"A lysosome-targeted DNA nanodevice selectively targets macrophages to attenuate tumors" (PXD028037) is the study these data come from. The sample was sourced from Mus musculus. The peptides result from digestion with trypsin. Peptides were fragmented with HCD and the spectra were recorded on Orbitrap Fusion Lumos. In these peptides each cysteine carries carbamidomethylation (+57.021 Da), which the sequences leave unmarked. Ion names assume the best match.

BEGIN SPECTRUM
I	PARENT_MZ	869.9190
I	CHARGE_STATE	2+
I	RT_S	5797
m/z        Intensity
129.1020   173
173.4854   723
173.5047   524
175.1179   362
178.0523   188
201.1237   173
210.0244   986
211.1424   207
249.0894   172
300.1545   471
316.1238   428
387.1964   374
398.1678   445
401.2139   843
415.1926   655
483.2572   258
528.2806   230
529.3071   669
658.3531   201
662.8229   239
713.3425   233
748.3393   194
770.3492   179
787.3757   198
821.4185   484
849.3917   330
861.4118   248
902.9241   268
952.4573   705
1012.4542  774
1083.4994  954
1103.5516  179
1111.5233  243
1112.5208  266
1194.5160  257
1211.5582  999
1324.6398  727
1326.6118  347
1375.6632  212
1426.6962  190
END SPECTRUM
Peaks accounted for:
175.1179 → y1
401.2139 → y3
529.3071 → y4
658.3531 → y5
821.4185 → y6
952.4573 → y7
1083.4994 → y8
1211.5582 → y9
1324.6398 → y10
662.8229 → y10 2+
316.1238 → b4
415.1926 → b5
528.2806 → b6
787.3757 → b8
1194.5160 → y9-NH3
398.1678 → b5-NH3
770.3492 → b8-NH3
387.1964 → a5
861.4118 → prec-NH3 2+
Peptide: SGGNVLQMMYEKPER, 99%
Mods: none; Chemical formula: C73H119N21O24S2; Calculated monoisotopic mass: 1737.8178 Da; Mass error: +3.2 ppm; Share of listed intensity explained: 56%; Cleavages seen: 10 of 14; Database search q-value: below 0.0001; Protein: Deoxycytidine kinase (Dck, P43346); Location: 77-91; Taxon: Mus musculus; Residues whose order the peaks leave open: S1-N4, P13-E14